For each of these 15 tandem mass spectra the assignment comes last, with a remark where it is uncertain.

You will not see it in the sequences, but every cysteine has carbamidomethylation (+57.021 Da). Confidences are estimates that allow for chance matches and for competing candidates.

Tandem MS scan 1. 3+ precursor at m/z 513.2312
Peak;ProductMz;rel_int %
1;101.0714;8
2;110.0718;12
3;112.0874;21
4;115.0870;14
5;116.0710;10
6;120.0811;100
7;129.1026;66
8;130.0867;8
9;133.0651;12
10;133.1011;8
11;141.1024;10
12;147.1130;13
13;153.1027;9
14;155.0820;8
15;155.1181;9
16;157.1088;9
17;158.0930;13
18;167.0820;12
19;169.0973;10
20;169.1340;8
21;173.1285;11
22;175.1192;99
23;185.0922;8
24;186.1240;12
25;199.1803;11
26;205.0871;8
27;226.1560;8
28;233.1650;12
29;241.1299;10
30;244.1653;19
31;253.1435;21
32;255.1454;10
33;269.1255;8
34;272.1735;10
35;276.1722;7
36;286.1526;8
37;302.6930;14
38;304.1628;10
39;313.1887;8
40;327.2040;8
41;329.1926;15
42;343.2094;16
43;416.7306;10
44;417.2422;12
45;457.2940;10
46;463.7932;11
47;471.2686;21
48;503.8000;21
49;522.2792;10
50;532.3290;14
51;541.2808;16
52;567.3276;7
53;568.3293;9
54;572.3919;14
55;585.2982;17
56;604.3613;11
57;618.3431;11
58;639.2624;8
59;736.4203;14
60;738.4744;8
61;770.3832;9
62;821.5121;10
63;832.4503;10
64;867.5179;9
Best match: no reliable match

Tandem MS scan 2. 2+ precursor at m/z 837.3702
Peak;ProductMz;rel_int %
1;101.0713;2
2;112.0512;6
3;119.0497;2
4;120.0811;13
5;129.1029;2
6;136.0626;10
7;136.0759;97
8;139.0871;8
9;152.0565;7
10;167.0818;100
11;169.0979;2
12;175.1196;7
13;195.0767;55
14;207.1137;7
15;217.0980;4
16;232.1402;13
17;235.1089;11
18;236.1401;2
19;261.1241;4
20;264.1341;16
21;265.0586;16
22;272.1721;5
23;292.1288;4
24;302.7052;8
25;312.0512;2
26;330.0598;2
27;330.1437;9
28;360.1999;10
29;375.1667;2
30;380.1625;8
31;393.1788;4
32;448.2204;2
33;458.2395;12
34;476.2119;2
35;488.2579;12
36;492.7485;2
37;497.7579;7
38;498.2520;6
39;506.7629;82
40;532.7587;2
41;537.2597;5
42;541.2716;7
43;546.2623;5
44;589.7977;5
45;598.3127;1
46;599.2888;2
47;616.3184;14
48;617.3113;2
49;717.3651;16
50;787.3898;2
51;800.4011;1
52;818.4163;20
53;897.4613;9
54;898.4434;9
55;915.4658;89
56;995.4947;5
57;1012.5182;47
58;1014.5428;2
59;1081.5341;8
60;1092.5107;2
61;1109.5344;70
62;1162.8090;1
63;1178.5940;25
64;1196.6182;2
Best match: FSYPS[+79.9663]PPTTQQQGR
Estimated confidence: confident, 99%
Lower-ranked matches: n/a
PTMs: phosphorylation on S5
Matched peaks:
101.0713 → imm. Q
120.0811 → imm. F
136.0759 → imm. Y
175.1196 → y1
207.1137 → a2
217.0980 → b2-H2O
232.1402 → y2
235.1089 → b2
261.1241 → int(YP)
265.0586 → int(PS[+79.9663])
360.1999 → y3
380.1625 → b3-H2O
458.2395 → y8²⁺
488.2579 → y4
497.7579 → y9-H2O²⁺
498.2520 → y9-NH3²⁺
506.7629 → y9²⁺
541.2716 → y10-H3PO4²⁺
589.7977 → y11-H3PO4²⁺
599.2888 → y5-NH3
616.3184 → y5
617.3113 → y5 isotope
717.3651 → y6
800.4011 → y7-H2O
818.4163 → y7
897.4613 → y8-H2O
898.4434 → y8-NH3
915.4658 → y8
995.4947 → y9-NH3
1012.5182 → y9
1081.5341 → y10-H3PO4
1178.5940 → y11-H3PO4

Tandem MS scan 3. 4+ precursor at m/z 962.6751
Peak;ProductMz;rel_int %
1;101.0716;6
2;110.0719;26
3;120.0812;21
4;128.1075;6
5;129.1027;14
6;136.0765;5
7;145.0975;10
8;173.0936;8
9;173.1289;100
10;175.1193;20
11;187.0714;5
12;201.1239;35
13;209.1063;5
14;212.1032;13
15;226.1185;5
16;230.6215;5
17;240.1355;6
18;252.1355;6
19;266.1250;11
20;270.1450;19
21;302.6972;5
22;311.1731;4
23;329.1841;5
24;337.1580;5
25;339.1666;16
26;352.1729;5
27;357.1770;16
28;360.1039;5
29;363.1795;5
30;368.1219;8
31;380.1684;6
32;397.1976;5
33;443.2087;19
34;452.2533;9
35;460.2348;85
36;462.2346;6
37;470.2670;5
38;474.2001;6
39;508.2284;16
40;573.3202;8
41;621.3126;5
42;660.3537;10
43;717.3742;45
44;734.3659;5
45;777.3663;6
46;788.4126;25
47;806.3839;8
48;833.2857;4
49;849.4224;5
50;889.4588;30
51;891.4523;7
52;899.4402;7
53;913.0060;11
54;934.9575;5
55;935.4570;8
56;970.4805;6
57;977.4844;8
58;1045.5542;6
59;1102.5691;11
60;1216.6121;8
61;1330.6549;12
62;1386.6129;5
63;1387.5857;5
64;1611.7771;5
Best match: unknown

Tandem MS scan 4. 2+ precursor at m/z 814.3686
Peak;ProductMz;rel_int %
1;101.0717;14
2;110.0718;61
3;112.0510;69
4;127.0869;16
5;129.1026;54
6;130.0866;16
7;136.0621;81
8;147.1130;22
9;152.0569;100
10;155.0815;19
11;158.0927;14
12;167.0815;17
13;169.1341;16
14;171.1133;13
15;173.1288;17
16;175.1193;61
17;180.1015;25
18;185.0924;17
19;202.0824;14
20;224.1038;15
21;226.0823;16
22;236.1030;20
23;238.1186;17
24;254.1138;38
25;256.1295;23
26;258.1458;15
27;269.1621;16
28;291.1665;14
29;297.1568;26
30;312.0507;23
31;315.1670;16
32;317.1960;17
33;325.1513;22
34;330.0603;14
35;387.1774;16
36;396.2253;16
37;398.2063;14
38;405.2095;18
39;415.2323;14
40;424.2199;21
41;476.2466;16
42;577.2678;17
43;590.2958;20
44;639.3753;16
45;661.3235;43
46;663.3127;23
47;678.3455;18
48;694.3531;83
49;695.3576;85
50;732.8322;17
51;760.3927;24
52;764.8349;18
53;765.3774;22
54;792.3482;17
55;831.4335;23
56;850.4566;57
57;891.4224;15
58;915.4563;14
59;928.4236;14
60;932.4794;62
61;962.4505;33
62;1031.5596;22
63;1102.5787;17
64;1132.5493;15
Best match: SSS[+79.9663]PSAVTAVANANGSK
Estimated confidence: likely, 75%
Lower-ranked matches: SSSPS[+79.9663]AVTAVANANGSK - unlikely, 15%
The site of the modification is ambiguous.
Matched peaks for the first candidate:
129.1026 → y1-H2O
130.0866 → y1-NH3
147.1130 → y1
238.1186 → int(PSA-H2O)
256.1295 → int(PSA)
258.1458 → int(SAV)
291.1665 → y3
405.2095 → y4
476.2466 → y5
590.2958 → y6
661.3235 → y7
678.3455 → y15-H3PO4²⁺
760.3927 → y8
765.3774 → p-H3PO4²⁺
831.4335 → y9
915.4563 → y10-NH3
932.4794 → y10
1102.5787 → y12

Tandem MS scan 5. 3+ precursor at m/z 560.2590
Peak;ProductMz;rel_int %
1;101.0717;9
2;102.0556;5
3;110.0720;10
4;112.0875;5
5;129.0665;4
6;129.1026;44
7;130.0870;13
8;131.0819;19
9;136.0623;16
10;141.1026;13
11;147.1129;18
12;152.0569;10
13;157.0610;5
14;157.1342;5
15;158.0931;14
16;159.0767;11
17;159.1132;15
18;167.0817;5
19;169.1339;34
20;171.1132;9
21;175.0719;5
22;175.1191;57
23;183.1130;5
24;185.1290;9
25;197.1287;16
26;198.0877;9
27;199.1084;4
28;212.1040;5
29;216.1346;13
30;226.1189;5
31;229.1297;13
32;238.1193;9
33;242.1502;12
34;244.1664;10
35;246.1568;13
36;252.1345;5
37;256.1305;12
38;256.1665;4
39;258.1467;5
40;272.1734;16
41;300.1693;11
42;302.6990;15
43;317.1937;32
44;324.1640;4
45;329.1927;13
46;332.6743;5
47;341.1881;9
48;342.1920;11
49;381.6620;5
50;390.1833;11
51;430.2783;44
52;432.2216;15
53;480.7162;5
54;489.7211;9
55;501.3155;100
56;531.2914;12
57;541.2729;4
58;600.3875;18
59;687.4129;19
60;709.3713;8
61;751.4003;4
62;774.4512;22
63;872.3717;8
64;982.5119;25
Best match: SKS[+79.9663]QQS[+79.9663]VSSVAIAAR
Estimated confidence: probable, 90%
Lower-ranked matches: n/a
PTMs: phosphorylation on S3 and phosphorylation on S6
Matched peaks:
101.0717 → imm. Q
112.0875 → imm. R-NH3
157.0610 → int(SS-H2O)
157.1342 → int(AI-CO)
158.0931 → y1-NH3
171.1132 → int(VA)
175.0719 → int(SS)
175.1191 → y1
185.1290 → int(AI)
199.1084 → b2-NH3
216.1346 → b2
229.1297 → y2-NH3
246.1568 → y2
256.1665 → int(AIA)
258.1467 → int(SVA)
300.1693 → y3-NH3
317.1937 → y3
430.2783 → y4
501.3155 → y5
541.2729 → b5-H3PO4
600.3875 → y6
687.4129 → y7
774.4512 → y8

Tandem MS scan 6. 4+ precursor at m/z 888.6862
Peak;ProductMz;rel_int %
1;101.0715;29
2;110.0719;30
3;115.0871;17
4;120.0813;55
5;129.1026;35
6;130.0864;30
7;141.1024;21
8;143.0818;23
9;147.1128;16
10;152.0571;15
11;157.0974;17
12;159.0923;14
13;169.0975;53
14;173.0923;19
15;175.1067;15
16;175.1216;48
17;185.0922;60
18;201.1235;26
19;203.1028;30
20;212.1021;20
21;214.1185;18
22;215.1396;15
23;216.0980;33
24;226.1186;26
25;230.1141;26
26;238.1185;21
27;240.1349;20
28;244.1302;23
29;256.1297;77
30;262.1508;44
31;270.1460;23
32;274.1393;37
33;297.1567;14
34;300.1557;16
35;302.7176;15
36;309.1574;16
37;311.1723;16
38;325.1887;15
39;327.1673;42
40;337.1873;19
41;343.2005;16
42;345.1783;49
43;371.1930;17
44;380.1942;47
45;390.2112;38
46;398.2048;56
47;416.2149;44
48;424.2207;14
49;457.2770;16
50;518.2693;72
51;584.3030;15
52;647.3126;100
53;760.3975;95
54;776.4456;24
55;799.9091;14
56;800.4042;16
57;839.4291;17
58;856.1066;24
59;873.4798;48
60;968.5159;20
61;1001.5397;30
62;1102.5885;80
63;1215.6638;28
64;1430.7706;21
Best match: unknown

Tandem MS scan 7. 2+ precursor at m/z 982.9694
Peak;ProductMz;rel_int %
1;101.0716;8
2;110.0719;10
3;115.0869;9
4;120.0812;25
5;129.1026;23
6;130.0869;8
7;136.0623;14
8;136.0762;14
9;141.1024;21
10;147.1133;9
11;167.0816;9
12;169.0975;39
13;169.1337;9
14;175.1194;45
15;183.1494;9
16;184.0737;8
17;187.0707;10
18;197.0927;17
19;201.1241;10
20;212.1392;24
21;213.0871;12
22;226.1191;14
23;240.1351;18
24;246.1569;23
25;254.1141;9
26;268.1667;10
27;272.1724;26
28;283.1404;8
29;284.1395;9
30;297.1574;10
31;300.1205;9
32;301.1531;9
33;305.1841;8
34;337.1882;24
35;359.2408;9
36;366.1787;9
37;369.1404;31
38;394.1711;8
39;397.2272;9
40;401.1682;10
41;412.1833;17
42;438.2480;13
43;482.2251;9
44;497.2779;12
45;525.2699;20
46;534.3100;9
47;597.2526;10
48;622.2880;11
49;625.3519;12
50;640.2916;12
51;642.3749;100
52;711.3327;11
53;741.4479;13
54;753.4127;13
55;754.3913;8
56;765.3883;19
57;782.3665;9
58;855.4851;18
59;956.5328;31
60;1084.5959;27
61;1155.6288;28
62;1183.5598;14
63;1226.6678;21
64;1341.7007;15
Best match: AS[+79.9663]VGDLDAAQTNVPWLAR isolated at M+1
Estimated confidence: confident, 99%
Lower-ranked matches: n/a
PTMs: phosphorylation on S2
Matched peaks:
101.0716 → imm. Q
175.1194 → y1
187.0707 → int(DA)
240.1351 → b3-H3PO4
246.1569 → y2
283.1404 → int(AQT-H2O)
284.1395 → int(PW)
297.1574 → b4-H3PO4
301.1531 → int(AQT)
359.2408 → y3
397.2272 → int(PWL)
401.1682 → int(GDLD)
412.1833 → b5-H3PO4
525.2699 → b6-H3PO4
625.3519 → y5-NH3
640.2916 → b7-H3PO4
642.3749 → y5
711.3327 → b8-H3PO4
741.4479 → y6
782.3665 → b9-H3PO4
855.4851 → y7
956.5328 → y8
1084.5959 → y9
1155.6288 → y10
1226.6678 → y11
1341.7007 → y12

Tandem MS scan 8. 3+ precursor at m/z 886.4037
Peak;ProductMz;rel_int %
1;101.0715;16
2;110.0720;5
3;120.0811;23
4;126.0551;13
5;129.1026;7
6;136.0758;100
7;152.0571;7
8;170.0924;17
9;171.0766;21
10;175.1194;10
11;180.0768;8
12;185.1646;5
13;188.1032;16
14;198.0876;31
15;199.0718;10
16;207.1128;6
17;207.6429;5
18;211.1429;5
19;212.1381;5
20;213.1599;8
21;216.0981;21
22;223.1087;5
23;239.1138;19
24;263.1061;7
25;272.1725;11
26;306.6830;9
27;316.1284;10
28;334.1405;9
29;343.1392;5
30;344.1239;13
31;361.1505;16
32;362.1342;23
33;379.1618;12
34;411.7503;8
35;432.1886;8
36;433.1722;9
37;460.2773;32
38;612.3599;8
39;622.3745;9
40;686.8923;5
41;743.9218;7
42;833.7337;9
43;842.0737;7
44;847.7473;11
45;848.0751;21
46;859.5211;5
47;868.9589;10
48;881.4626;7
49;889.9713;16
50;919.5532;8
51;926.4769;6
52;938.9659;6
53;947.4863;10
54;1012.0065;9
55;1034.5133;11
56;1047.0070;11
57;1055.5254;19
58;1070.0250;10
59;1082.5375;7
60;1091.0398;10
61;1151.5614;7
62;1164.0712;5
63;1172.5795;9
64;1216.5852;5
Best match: QSYASEDYENEVRS[+79.9663]PPLPSRPR
Estimated confidence: confident, 99%
Lower-ranked matches: n/a
PTMs: phosphorylation on S14
Matched peaks:
101.0715 → a1
136.0758 → imm. Y
175.1194 → y1
188.1032 → a2
198.0876 → b2-H2O
199.0718 → b2-NH3
211.1429 → int(PL)
216.0981 → b2
272.1725 → y2
306.6830 → y5²⁺
361.1505 → b3-H2O
362.1342 → b3-NH3
379.1618 → b3
411.7503 → y7²⁺
432.1886 → b4-H2O
433.1722 → b4-NH3
460.2773 → y8²⁺
612.3599 → y5
622.3745 → y11-H3PO4²⁺
686.8923 → y12-H3PO4²⁺
743.9218 → y13-H3PO4²⁺
889.9713 → y15-H3PO4²⁺
919.5532 → y8
938.9659 → y15²⁺
947.4863 → y16-H3PO4²⁺
1012.0065 → y17-H3PO4²⁺
1055.5254 → y18-H3PO4²⁺
1091.0398 → y19-H3PO4²⁺
1172.5795 → y20-H3PO4²⁺

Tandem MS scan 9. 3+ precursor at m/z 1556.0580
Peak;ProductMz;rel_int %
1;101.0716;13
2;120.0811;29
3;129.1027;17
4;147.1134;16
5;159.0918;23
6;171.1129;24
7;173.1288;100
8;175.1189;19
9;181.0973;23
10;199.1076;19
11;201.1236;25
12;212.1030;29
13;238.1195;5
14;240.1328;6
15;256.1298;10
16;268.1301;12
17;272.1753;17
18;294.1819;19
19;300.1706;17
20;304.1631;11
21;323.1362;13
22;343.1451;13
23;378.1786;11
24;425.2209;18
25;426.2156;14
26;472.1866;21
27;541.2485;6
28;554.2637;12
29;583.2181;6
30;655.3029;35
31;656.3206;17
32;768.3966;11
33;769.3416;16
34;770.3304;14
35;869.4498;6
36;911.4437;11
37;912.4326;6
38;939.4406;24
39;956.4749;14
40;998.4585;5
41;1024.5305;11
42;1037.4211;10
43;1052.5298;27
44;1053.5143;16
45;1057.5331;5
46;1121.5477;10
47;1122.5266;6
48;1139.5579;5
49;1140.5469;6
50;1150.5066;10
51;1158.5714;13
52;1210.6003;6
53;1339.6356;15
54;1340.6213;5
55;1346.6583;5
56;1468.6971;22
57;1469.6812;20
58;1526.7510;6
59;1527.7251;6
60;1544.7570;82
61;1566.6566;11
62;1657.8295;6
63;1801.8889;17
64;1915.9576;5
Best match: unknown

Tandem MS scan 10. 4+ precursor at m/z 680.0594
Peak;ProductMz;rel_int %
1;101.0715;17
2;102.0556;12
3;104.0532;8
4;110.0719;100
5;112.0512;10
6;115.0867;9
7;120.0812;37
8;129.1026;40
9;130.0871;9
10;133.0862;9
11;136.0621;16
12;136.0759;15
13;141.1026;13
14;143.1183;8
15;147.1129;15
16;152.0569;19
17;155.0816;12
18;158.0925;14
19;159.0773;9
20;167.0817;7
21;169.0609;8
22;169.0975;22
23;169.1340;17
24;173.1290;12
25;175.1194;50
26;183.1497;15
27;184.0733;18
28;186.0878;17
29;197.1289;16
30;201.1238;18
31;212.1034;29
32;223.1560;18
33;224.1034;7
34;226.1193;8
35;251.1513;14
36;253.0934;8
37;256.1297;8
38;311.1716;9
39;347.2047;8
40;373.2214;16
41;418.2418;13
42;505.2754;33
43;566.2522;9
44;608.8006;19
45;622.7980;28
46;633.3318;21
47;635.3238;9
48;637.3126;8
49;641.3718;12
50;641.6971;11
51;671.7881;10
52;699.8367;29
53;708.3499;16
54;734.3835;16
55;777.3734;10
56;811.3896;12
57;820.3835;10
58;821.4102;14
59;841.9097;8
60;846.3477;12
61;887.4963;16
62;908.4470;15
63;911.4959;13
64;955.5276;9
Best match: NHDRGPGS[+79.9663]RDGIPGPGSASSTQSATAR isolated at M+1
Estimated confidence: confident, 99%
Lower-ranked matches: n/a
PTMs: phosphorylation on S8
Matched peaks:
101.0715 → imm. Q
110.0719 → imm. H
158.0925 → y1-NH3
175.1194 → y1
184.0733 → b3²⁺
212.1034 → int(GPG)
347.2047 → y3
418.2418 → y4
505.2754 → y5
566.2522 → b11-H3PO4²⁺
622.7980 → b12-H3PO4²⁺
633.3318 → y6
671.7881 → b12²⁺
699.8367 → b14-H3PO4²⁺
734.3835 → y7
820.3835 → b17-H3PO4²⁺
821.4102 → y8
908.4470 → y9

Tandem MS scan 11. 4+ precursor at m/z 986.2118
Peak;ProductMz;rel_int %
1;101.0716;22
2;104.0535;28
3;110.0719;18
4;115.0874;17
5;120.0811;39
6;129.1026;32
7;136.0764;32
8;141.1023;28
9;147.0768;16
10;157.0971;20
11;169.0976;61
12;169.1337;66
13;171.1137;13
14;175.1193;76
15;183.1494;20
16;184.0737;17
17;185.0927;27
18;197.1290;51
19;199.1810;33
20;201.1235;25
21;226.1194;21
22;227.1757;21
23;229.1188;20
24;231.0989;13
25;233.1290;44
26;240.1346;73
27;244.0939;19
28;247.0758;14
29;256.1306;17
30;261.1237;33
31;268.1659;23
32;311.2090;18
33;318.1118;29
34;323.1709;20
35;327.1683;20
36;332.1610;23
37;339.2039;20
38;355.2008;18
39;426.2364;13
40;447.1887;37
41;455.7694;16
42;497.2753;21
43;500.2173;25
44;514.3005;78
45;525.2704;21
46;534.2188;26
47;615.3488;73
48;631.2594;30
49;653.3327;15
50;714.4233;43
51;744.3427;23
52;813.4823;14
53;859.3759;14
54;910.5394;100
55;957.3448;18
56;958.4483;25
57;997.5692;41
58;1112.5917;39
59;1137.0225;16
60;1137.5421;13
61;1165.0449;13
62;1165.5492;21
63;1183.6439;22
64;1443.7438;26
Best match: unassigned

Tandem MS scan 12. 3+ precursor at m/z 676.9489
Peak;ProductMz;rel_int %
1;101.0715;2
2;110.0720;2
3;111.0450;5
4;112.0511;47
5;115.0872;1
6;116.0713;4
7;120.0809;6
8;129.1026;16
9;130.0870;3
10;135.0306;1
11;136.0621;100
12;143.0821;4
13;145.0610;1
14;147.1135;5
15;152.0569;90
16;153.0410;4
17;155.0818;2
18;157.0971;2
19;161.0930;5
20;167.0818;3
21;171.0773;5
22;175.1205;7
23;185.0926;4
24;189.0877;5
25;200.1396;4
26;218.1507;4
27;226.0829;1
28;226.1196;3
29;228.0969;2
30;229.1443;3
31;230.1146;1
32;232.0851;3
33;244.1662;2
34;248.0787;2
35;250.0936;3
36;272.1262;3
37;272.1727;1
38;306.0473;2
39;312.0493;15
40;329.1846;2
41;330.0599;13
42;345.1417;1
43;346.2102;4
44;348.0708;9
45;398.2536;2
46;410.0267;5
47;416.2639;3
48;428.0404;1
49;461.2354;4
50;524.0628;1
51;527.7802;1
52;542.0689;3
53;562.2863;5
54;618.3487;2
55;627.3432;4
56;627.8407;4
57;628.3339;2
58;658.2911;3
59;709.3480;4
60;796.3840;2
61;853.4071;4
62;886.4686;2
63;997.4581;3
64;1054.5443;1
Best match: no peptide assigned

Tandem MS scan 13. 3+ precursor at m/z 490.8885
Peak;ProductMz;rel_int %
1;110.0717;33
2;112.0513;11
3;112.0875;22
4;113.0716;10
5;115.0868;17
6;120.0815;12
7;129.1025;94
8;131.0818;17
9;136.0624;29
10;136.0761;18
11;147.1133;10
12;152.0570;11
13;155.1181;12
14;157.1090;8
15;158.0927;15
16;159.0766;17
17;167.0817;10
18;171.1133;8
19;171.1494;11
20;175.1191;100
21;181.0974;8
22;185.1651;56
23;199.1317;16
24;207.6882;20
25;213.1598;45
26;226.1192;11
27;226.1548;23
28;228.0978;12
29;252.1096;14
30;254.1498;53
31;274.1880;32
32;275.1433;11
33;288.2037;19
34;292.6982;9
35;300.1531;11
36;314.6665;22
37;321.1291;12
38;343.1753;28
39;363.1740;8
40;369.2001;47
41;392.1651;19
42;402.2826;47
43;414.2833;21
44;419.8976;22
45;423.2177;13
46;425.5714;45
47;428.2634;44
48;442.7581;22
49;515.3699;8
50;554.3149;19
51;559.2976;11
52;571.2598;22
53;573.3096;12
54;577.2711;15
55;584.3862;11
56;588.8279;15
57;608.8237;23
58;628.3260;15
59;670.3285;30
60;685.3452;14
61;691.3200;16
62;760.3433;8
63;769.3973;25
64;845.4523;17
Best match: RTYS[+79.9663]SNS[+79.9663]IKVR
Estimated confidence: possible, 45%
Lower-ranked matches: RTYSS[+79.9663]NS[+79.9663]IKVR - possible, 40%; RT[+79.9663]YSSNS[+79.9663]IKVR - unlikely, 10%
The site of the modification is ambiguous.
Matched peaks for the first candidate:
112.0875 → imm. R-NH3
136.0761 → imm. Y
157.1090 → y1-H2O
158.0927 → y1-NH3
175.1191 → y1
274.1880 → y2
292.6982 → y5-H3PO4²⁺
402.2826 → y3
515.3699 → y4
577.2711 → b5-H3PO4
584.3862 → y5-H3PO4
691.3200 → b6-H3PO4

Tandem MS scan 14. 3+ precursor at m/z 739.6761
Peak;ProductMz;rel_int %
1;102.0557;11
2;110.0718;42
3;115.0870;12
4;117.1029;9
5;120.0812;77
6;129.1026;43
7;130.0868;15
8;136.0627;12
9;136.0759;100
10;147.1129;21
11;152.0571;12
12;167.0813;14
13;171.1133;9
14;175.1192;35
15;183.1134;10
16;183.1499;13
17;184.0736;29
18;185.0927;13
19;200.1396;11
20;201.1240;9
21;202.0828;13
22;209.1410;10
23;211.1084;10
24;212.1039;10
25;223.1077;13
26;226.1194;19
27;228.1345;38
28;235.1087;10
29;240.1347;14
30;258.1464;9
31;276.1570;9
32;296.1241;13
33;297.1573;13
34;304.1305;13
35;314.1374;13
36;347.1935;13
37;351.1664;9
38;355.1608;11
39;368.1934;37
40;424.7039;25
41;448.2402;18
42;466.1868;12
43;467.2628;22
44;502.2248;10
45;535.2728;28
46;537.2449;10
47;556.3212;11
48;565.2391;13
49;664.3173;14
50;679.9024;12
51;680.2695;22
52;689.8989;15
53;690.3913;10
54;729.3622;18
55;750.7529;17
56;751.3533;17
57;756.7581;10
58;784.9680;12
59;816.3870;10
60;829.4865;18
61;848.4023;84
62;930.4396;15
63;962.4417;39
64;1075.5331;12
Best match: VQS[+79.9663]AVDFSNLLNPSESTAEK isolated at M+1
Estimated confidence: confident, 98%
Lower-ranked matches: n/a
PTMs: phosphorylation on S3
Matched peaks:
102.0557 → imm. E
120.0812 → imm. F
129.1026 → y1-H2O
130.0868 → y1-NH3
147.1129 → y1
167.0813 → int(PS-H2O)
171.1133 → int(AV)
184.0736 → int(SN-H2O)
185.0927 → int(PS)
200.1396 → a2
202.0828 → int(SN)
211.1084 → b2-NH3
212.1039 → int(NP)
228.1345 → b2
235.1087 → int(FS)
258.1464 → y2-H2O
276.1570 → y2
296.1241 → int(PSE-H2O)
297.1573 → b3-H3PO4
314.1374 → int(PSE)
347.1935 → y3
368.1934 → b4-H3PO4
424.7039 → y8²⁺
448.2402 → y4
467.2628 → b5-H3PO4
535.2728 → y5
537.2449 → a5
565.2391 → b5
664.3173 → y6
680.2695 → b6
729.3622 → b7-H3PO4
751.3533 → y7
816.3870 → b8-H3PO4
848.4023 → y8
930.4396 → b9-H3PO4
962.4417 → y9
1075.5331 → y10

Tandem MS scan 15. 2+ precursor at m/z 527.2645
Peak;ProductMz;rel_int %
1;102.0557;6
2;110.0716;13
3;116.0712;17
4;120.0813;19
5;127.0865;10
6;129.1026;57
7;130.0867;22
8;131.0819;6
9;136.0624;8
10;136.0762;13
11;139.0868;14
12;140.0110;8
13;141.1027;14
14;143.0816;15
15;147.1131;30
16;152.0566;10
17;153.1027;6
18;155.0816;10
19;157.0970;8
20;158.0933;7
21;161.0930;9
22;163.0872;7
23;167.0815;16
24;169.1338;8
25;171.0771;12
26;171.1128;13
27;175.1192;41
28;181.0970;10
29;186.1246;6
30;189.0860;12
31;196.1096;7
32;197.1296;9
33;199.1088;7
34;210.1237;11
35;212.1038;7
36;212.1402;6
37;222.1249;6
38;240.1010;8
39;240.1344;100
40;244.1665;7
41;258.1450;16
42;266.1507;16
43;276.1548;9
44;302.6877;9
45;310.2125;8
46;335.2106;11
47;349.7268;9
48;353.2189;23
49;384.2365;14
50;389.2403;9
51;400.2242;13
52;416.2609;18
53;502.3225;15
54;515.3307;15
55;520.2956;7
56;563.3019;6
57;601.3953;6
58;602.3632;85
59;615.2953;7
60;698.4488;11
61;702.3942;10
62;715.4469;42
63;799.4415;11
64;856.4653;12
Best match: STS[+79.9663]PVLLEK
Estimated confidence: probable, 95%
Lower-ranked matches: n/a
PTMs: phosphorylation on S3
Matched peaks:
102.0557 → imm. E
129.1026 → y1-H2O
130.0867 → y1-NH3
147.1131 → y1
161.0930 → a2
171.0771 → b2-H2O
189.0860 → b2
258.1450 → y2-H2O
276.1548 → y2
349.7268 → y6²⁺
384.2365 → y7-H3PO4²⁺
389.2403 → y3
502.3225 → y4
601.3953 → y5
698.4488 → y6

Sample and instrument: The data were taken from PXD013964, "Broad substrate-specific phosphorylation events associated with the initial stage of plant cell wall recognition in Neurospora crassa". The biological material was derived from Neurospora crassa. Instrument of acquisition: Q Exactive.